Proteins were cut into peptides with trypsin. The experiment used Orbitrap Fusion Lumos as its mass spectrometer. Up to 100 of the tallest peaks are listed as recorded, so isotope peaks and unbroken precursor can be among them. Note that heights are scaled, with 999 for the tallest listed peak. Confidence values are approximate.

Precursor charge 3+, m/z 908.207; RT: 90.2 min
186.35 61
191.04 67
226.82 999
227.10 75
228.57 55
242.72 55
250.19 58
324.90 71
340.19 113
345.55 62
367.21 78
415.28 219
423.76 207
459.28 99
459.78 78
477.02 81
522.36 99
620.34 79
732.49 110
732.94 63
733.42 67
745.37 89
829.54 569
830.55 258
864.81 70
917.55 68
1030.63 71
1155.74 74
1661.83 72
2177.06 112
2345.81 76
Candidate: (+304.21)-APM(+15.99)ILALANPEPEILPPLAK(+304.21), 90%
Modifications: a TMTpro tag on the N-terminus, oxidation on M3 and a TMTpro tag on K20
Theoretical neutral mass: 2721.6000 Da
Matched intensity: 39%
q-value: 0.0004
Measured neutral mass: 2721.599 Da
Order taken from the database: A1-M3, L5-A6, A8-L15, P17-L18, A19-K20
Assignments: 829.54 = y(5); 830.55 = y(5)+i; 415.28 = y(5)(2+); 340.19 = internal-PEI; 732.49 = y(4); 522.36 = y(2); 620.34 = b(3); 1030.63 = b(7); 917.55 = b(6); 733.42 = b(4)